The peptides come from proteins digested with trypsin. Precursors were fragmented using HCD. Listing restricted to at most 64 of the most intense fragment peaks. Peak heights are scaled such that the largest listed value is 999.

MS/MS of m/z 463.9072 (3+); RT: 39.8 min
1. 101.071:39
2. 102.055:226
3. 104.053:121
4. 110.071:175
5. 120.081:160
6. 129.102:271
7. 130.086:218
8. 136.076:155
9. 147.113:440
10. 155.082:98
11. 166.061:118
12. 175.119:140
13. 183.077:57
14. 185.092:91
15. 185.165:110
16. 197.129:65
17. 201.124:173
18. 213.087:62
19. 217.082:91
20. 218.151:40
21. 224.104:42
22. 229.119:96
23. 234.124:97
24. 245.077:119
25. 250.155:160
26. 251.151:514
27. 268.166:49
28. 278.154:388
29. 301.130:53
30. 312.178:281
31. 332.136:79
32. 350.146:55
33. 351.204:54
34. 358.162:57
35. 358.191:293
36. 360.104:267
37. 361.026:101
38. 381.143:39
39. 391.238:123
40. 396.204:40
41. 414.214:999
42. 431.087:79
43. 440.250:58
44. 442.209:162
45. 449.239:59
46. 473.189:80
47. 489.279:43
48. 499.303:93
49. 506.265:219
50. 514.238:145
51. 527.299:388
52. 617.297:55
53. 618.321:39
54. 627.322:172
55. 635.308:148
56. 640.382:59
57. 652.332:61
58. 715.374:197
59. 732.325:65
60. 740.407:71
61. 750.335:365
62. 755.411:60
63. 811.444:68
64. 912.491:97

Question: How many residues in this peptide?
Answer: 11 residues.

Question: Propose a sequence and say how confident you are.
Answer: IHYLLN[+0.9840]EDIMK - firm

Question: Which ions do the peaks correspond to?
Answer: 147.113 [y1], 278.154 [y2], 391.238 [y3], 506.265 [y4], 635.308 [y5], 750.335 [y6], 251.151 [b2], 414.214 [b3], 527.299 [b4], 640.382 [b5], 755.411 [b6], 129.102 [y1-H2O], 130.086 [y1-NH3], 617.297 [y5-H2O], 732.325 [y6-H2O], 396.204 [b3-H2O], 499.303 [a4], 201.124 [int LN[+0.9840]-CO], 217.082 [int N[+0.9840]E-CO], 229.119 [int LN[+0.9840]], 245.077 [int N[+0.9840]E], 301.130 [int HY], 358.162 [int LN[+0.9840]E], 360.104 [int N[+0.9840]ED], 473.189 [int LN[+0.9840]ED], 102.055 [Imm-E], 104.053 [Imm-M], 110.071 [Imm-H], 136.076 [Imm-Y]

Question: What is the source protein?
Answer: Pregnancy zone protein (Pzp, Q61838), residues 477 to 487.

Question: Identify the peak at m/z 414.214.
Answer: m/z 414.214 is labelled b3, which refers to the first 3 residues (IHY), charge 1+.